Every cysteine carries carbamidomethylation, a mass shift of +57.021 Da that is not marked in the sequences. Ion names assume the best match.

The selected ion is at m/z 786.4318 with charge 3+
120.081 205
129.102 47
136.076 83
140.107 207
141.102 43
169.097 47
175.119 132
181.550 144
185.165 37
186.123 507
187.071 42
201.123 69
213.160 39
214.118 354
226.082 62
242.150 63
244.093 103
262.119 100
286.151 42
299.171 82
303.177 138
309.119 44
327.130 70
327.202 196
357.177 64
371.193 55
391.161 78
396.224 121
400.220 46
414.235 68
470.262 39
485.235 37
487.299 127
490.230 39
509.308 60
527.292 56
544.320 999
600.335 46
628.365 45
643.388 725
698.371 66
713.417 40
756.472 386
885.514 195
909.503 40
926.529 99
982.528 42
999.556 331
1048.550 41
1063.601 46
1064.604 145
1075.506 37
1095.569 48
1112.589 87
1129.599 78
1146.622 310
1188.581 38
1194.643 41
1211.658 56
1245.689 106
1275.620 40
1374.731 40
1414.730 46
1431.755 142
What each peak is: 175.12 y(1) +R | 303.18 y(2) +Q | 487.30 y(3) +K[Propionyl] | 544.32 y(4) +G | 643.39 y(5) +V | 756.47 y(6) +L | 885.51 y(7) +E | 999.56 y(8) +N | 1146.62 y(9) +F | 1245.69 y(10) +V | 1374.73 y(11) +E | 1431.76 y(12) +G | 214.12 b(2) +NV | 327.20 b(3) +L | 414.24 b(4) +S | 628.37 b(6) +LT | 926.53 b(8) +NK[Propionyl] | 1112.59 b(10) +GE | 1211.66 b(11) +V | 286.15 y(2)-NH3 | 527.29 y(4)-NH3 | 982.53 y(8)-NH3 | 1129.60 y(9)-NH3 | 1414.73 y(12)-NH3 | 396.22 b(4)-H2O | 509.31 b(5)-H2O | 909.50 b(8)-NH3 | 1095.57 b(10)-NH3 | 1194.64 b(11)-NH3 | 186.12 a(2) | 185.17 int VL-CO | 187.07 int GE | 201.12 int LS | 213.16 int VL | 226.08 int NE-H2O | 242.15 int K[Propionyl]G | 244.09 int NE | 262.12 int FN | 299.17 int NK[Propionyl] | 357.18 int NEL | 371.19 int K[Propionyl]GE | 391.16 int FNE | 400.22 int TNK[Propionyl] | 470.26 int K[Propionyl]GEV | 485.24 int NK[Propionyl]GE | 490.23 int EVFN | 120.08 immonium F
Possible peptides:
1. NVLSLTNK[Propionyl]GEVFNELVGK[Propionyl]QR	0.90
Formula: C104H173N29O33
Monoisotopic mass: 2356.2751 Da
Bonds covered: 16 of 19
Protein match: Integrin beta-1 (ITGB1, P05556)
Taxon: Homo sapiens
Precursor neutral mass: 2356.274 Da
Order taken from the database: N1-V2, L5-T6, N7-K8

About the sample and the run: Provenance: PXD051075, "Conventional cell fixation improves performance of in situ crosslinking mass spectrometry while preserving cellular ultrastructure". Organisms in this study: Escherichia coli and Homo sapiens. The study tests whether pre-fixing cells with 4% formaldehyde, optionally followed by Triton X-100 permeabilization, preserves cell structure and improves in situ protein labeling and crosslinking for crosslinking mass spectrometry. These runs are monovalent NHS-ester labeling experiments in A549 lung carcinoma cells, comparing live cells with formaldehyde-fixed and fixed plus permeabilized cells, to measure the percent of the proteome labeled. Recorded for this sample: strain: A549; material: cells; treatment: 4% formaldehyde fixation; dose: 1 mM labeling reagent; time: 30 min labeling; medium: Ham's F-12K with 10% FBS. Proteolytic enzyme: trypsin. Tandem mass spectra were obtained on Orbitrap Eclipse by means of HCD fragmentation.